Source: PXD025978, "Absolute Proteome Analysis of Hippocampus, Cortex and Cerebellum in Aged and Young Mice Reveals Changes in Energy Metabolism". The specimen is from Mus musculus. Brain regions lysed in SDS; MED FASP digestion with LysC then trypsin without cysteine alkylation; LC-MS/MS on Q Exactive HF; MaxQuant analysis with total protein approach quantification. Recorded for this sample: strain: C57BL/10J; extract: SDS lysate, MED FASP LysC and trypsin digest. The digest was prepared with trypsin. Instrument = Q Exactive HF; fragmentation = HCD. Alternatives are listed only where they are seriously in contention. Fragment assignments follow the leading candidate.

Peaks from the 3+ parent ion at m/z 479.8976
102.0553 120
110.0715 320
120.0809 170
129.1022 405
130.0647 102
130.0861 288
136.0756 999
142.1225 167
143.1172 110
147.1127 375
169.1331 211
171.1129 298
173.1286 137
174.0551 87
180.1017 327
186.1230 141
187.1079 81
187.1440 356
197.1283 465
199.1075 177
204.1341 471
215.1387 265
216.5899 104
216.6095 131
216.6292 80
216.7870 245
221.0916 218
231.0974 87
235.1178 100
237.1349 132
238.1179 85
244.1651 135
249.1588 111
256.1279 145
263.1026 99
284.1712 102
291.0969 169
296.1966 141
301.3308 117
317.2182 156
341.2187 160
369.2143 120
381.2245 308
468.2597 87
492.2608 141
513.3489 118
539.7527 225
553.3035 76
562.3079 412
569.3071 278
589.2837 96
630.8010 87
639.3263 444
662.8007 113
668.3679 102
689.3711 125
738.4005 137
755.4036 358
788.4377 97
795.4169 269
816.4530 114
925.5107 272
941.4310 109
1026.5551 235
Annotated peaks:
147.1127,y(1) +K
204.1341,y(2) +G
317.2182,y(3) +L
941.4310,y(7)
539.7527,y(8)^2 +H
589.2837,y(9)^2 +V
662.8007,y(10)^2 +M[+15.9949]
129.1022,y(1)-18
130.0861,y(1)-17
186.1230,y(2)-18
187.1079,y(2)-17
630.8010,y(10)-64^2
197.1283,b(2)-64
296.1966,b(3)-64
102.0553,immonium E
110.0715,immonium H
136.0756,immonium Y
First choice: LM[+15.9949]VHNW[+31.9898]EYLGK (0.80) / another sequence or form (0.20)